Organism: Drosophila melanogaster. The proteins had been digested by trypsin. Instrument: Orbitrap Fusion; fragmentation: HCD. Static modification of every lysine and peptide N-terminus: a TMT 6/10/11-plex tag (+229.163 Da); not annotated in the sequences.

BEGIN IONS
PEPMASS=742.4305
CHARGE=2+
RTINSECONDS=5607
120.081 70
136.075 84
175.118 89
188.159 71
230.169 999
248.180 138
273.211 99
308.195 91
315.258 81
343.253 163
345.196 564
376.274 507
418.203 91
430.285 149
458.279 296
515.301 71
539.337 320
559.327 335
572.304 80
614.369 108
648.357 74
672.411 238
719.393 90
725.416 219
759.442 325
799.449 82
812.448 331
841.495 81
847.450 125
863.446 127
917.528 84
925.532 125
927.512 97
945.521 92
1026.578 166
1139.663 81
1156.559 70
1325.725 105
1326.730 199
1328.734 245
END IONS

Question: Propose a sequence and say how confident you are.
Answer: DITLSWYK
Match probability: 99%

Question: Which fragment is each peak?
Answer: 230.169: intact tag, 345.196: b1, 376.274: y1, 559.327: b3, 812.448: y4, 759.442: b5, 539.337: y2, 458.279: b2, 672.411: b4, 725.416: y3, 1026.578: y6, 430.285: a2, 925.532: y5, 927.512: b6-H2O, 945.521: b6, 917.528: a6, 136.075: Imm-Y, 1139.663: y7

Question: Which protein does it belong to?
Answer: GM06937p (CG30196-RA, C6SUX6), residues 92 to 99.

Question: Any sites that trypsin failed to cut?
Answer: No.